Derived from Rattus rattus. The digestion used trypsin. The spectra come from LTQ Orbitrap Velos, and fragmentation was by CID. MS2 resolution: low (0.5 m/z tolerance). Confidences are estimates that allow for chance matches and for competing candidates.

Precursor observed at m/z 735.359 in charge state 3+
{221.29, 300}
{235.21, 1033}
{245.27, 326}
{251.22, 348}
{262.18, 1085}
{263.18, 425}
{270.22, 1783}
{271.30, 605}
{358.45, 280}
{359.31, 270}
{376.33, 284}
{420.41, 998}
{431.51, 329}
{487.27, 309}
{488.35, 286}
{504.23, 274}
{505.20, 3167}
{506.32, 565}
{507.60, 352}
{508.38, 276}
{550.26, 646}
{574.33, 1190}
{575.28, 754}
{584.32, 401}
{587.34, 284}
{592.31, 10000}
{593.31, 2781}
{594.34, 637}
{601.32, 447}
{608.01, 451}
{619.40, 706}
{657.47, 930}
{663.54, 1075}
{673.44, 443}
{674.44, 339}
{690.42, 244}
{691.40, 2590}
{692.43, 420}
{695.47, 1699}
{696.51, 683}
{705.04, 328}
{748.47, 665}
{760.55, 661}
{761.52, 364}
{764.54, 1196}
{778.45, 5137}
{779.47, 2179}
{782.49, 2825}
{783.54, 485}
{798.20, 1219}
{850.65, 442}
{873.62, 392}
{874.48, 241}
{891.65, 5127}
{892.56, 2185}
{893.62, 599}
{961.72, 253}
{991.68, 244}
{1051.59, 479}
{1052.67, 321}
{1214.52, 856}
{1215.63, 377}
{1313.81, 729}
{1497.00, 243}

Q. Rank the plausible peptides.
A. [iTRAQ8plex]-DSSTSPGDYVLSVSENSR
Est. probability: 0.99
Also possible: nothing close

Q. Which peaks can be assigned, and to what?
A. 262.18 is y2, 376.33 is y3, 420.41 is b1, 505.20 is y4, 506.32 is y4+i, 574.33 is y5-H2O, 592.31 is y5, 593.31 is y5+i, 608.01 is b9(2+), 657.47 is b10(2+), 663.54 is y12(2+), 673.44 is y6-H2O, 691.40 is y6, 692.43 is y6+i, 695.47 is b4, 696.51 is b4+i, 705.04 is b11-H2O(2+), 748.47 is b12-H2O(2+), 764.54 is b5-H2O, 778.45 is y7, 779.47 is y7+i, 782.49 is b5, 783.54 is b5+i, 798.20 is b13-H2O(2+), 850.65 is b14(2+), 891.65 is y8, 892.56 is y8+i, 1051.59 is b8, 1052.67 is b8+i, 1214.52 is b9, 1215.63 is b9+i, 1313.81 is b10